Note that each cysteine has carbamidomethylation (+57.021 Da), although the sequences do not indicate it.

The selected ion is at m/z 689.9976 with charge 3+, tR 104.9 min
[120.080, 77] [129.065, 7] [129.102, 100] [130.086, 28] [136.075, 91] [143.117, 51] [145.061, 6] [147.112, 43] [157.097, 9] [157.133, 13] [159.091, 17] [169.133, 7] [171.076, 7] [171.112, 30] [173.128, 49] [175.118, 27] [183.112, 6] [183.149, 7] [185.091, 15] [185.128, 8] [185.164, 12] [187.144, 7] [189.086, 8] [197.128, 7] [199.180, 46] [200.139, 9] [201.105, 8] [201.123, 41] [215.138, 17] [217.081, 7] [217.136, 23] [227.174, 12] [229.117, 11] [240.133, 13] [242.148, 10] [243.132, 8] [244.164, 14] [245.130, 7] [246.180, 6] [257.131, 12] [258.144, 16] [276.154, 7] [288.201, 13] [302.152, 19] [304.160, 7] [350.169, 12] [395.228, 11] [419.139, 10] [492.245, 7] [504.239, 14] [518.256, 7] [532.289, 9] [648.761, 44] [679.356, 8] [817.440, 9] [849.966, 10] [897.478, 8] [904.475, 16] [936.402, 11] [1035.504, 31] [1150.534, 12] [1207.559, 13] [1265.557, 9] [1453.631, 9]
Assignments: 147.112 = y1; 395.228 = y3; 532.289 = y4; 679.356 = y5; 1035.504 = y8; 518.256 = y8^2+; 1150.534 = y9; 1265.557 = y10; 1453.631 = y12; 171.112 = b2; 302.152 = b3; 129.102 = y1-H2O; 130.086 = y1-NH3; 143.117 = a2; 419.139 = int STDD; 120.080 = F immonium
Putative peptide: GLMISLSTDDPMQFHFTK
Chance of being right: 99%
Elemental formula: C92H142N22O28S2 | Calculated monoisotopic mass: 2066.9805 Da | Bond coverage: 10 of 17 | Protein: AMP deaminase 1 (Ampd1, Q3V1D3) | Taxon: Mus musculus | Observed mass: 2066.971 Da | Order taken from the database: G1-L2, I4-L6, S7-T8, P11-Q13, F16-T17

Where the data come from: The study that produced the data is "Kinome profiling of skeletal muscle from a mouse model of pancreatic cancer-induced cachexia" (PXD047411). Species sampled: Mus musculus. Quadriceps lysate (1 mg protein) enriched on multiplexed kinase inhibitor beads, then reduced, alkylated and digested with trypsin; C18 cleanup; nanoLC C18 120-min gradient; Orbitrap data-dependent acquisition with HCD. Experimental condition: strain: C57BL/6J; material: quadriceps muscle; extract: multiplexed kinase inhibitor bead enrichment. Peptides were produced with trypsin as the protease. Note that the data were acquired on Q Exactive HF with HCD fragmentation.